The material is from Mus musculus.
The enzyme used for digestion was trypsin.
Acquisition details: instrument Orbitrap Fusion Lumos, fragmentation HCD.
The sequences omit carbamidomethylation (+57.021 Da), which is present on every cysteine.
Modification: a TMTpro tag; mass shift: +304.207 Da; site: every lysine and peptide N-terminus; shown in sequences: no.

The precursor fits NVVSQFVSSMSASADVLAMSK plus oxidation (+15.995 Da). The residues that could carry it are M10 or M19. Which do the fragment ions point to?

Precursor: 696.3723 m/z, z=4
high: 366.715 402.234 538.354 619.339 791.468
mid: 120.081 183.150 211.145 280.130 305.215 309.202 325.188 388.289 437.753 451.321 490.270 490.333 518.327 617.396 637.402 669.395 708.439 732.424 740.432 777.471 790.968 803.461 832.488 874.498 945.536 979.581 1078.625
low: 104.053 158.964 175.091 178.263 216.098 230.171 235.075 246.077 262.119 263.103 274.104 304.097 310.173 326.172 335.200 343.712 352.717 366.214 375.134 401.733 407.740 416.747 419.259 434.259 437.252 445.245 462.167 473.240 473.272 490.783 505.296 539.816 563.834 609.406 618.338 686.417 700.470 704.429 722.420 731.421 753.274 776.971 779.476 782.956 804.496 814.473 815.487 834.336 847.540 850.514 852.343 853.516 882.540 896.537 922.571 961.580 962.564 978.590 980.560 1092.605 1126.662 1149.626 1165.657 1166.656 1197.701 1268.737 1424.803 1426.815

Modified at M10: NVVSQFVSSM(ox)SASADVLAMSK. The assignment to M10 agrees with y3 at 669.395, y4 at 740.432 and y5 at 853.516, while the assignment to M19 does not.

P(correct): 0.99
Assigned peaks:
y2 538.354
b2 518.327
y3 669.395
b5 832.488
y1 451.321
b3 617.396
immonium F 120.081
a2 490.333
y4 740.432
b7 1078.625
tag ion 305.215
b4 704.429
y5 853.516
b1 419.259
b8 1165.657
b5-H2O 814.473
internal SAD 274.104
b4-H2O 686.417
immonium M 104.053
y3 2+ 335.200
y4-H2O 722.420
a5 804.496